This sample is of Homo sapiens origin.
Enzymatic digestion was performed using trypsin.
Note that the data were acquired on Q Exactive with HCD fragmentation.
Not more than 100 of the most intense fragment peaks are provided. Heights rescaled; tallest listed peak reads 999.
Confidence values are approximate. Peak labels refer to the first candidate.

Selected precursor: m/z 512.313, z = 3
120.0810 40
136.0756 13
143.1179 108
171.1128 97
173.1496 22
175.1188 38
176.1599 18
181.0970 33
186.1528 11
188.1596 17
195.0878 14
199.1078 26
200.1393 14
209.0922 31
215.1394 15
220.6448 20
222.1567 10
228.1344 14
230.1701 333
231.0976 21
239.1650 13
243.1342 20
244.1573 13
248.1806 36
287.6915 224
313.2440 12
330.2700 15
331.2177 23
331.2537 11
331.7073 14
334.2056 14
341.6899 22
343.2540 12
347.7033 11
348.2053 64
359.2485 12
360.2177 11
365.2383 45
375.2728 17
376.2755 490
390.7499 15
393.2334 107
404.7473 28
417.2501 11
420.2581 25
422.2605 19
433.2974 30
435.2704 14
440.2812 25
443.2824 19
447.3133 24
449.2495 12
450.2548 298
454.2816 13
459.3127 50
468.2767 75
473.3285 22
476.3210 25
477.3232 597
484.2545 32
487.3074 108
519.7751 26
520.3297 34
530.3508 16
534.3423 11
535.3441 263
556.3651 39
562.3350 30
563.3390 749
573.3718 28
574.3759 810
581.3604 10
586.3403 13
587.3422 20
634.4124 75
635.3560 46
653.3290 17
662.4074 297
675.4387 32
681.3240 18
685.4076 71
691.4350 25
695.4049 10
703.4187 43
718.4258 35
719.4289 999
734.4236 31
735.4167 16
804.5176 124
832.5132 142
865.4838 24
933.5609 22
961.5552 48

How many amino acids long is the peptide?
Residues: 10.

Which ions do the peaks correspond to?
376.2755 is y1; 477.3232 is y2; 239.1650 is y2^2; 574.3759 is y3; 287.6915 is y3^2; 703.4187 is y4; 393.2334 is b1; 450.2548 is b2; 563.3390 is b3; 662.4074 is b4; 719.4289 is b5; 832.5132 is b6; 961.5552 is b7; 359.2485 is y1-NH3; 459.3127 is y2-H2O; 556.3651 is y3-H2O; 685.4076 is y4-H2O; 365.2383 is a1; 422.2605 is a2; 535.3441 is a3; 634.4124 is a4; 691.4350 is a5; 804.5176 is a6; 933.5609 is a7; 143.1179 is internal-GL-CO; 171.1128 is internal-GL; 181.0970 is internal-PT-H2O; 199.1078 is internal-PT; 215.1394 is internal-LE-CO; 243.1342 is internal-LE; 136.0756 is Y immonium; 230.1701 is whole tag

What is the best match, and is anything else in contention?
(+229.16)-YGLVGLEPTK(+229.16)
P(correct): 0.99
Other contenders: n/a

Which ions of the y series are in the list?
y1, y2, y3 and y4.